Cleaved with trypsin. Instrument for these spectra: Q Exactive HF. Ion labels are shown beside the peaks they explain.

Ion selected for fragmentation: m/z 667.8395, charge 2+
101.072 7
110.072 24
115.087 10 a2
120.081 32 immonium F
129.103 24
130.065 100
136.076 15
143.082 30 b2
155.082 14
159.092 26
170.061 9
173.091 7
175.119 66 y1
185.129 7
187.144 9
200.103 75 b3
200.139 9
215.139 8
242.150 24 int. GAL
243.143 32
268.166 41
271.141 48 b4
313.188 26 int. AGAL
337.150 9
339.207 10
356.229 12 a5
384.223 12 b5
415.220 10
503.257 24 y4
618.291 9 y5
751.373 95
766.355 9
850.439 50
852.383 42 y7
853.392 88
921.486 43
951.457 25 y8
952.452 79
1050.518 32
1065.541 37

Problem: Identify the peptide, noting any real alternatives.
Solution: AAGALVSFDVNDR [secure, 99%]

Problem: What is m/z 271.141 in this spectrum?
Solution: m/z 271.141 corresponds to b4, i.e. the first 4 residues (AAGA), charge 1+.

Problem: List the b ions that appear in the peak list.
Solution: b2, b3, b4 and b5.

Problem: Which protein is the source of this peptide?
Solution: Sugar kinase (PWF71_12175, A0AAJ5SFG2, Microbacterium maritypicum), residues 161 to 173; the same sequence is also encoded elsewhere (other genes: 3).

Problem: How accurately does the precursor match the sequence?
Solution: Error in ppm: +1.4 (calculated m/z 667.8386).